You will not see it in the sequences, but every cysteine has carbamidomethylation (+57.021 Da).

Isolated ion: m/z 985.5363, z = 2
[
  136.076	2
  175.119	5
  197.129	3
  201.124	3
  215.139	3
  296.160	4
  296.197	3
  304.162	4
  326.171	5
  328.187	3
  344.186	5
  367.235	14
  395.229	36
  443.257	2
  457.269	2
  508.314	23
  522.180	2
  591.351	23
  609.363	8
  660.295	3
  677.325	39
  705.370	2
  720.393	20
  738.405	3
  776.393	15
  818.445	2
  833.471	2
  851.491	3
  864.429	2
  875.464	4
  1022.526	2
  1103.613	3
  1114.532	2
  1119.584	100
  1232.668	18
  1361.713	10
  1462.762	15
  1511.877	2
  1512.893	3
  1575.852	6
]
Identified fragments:
mz,ion
175.119,y1+ +R
304.162,y2+ +E
677.325,y5+ +PFE
776.393,y6+ +V
875.464,y7+ +V
1022.526,y8+ +F
1119.584,y9+ +P
1232.668,y10+ +L
1361.713,y11+ +E
1462.762,y12+ +T
1575.852,y13+ +L
296.160,b3+ +[Gln->pyro-Glu]-QLA
395.229,b4+ +V
508.314,b5+ +L
609.363,b6+ +T
738.405,b7+ +E
851.491,b8+ +L
660.295,y5-NH3+
591.351,b6-H2O+
720.393,b7-H2O+
833.471,b8-H2O+
197.129,a2+
367.235,a4+
215.139,LT internal
296.197,VVP internal
457.269,LTEL internal
First choice: [Gln->pyro-Glu]-QLAVLTELPFVVPFEER
Certainty: 0.99
Modified residues: cyclisation to pyroglutamate on the N-terminus; Molecular formula: C94H144N20O26; Calculated mass: 1969.0561 Da; Error: +1.0 ppm; Source protein: Ubiquitin-protein ligase E3C (UBE3C, Q15386); Residues: 682-698; Organism: Homo sapiens; Neutral mass: 1969.058 Da; Order taken from the database: Q1-A3, P13-E15

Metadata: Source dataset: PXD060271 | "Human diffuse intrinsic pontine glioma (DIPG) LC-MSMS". Origin (species): Homo sapiens. Sample details: material: cells; extract: anti-Flag immunoprecipitation. Enzyme used for proteolysis: trypsin. For these measurements the instrument was Q Exactive HF and fragmentation was done by HCD.